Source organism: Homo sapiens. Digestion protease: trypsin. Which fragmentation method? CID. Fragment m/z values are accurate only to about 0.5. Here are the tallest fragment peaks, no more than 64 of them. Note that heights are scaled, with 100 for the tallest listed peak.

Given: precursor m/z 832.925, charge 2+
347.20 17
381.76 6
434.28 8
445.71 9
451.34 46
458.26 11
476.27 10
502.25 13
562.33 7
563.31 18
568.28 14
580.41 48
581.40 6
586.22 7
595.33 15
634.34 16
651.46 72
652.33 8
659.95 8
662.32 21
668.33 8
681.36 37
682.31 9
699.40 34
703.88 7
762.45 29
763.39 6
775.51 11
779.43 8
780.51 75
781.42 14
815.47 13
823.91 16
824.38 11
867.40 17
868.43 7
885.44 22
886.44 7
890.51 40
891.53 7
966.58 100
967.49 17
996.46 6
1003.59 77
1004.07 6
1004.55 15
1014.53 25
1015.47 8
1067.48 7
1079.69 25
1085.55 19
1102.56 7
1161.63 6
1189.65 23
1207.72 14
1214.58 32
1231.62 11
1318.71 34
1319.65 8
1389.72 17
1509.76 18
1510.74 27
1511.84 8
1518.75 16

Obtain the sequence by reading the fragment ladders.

For precursor m/z 832.925 and charge 2+: neutral mass 1663.835 Da.

Take water plus a proton (19.018) as the start and read the y series from the C-terminus:
y1 451.34: +432.32 = K(+304.21)
y2 580.41: +129.07 = E
y3 651.46: +71.05 = A
y4 780.51: +129.05 = E
y5 966.58: +186.07 = W
y6 1079.69: +113.11 = L/I
y7 1207.72: +128.03 = Q
From the final y ion to the full peptide (MH+): 457.12 = a gap of unknown composition

For the b series, read from the N-terminus and start from a proton (1.007):
b? 458.26: +457.25 = a gap of unknown composition
b? 586.22: +127.96 = Q
b? 699.40: +113.18 = L/I
b? 885.44: +186.04 = W
b? 1014.53: +129.09 = E
b? 1085.55: +71.02 = A
b? 1214.58: +129.03 = E
MH+ - H2O - last b ion: 432.25 = K(+304.21)

Reading, N- to C-terminus: [457.25 Da]QLWEAEK(tmtpro) (unresolved stretches are given as masses). Mass does not tell L from I, so L stands for either.

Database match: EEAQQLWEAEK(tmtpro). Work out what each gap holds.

457.25: EEAQ, 457.181 by calculation
Total: 1663.838 Da calculated, 1663.835 Da from the precursor.

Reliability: confident, 99%
Peak assignments:
  966.58 y5
  780.51 y4
  651.46 y3
  580.41 y2
  451.34 y1
  681.36 b6-H2O
  699.40 b6
  1318.71 y8-NH3
  1214.58 b10
  762.45 y4-H2O
  1014.53 b8
  1079.69 y6
  1189.65 y7-H2O
  885.44 b7
  1085.55 b9
  563.31 y2-NH3
  867.40 b7-H2O
  967.49 y5 isotope
  1389.72 y9-NH3
  1518.75 y10-NH3
  823.91 p-H2O++
  634.34 y3-NH3
  568.28 b5-H2O
  1207.72 y7
  781.42 y4 isotope
  458.26 b4
  434.28 y1-NH3
  1015.47 b8 isotope
  1319.65 y8-NH3 isotope
  668.33 y8++
  652.33 y3 isotope
  703.88 y9++
  1067.48 b9-H2O
  886.44 b7 isotope
  586.22 b5
  562.33 y2-H2O
  996.46 b8-H2O
  581.40 y2 isotope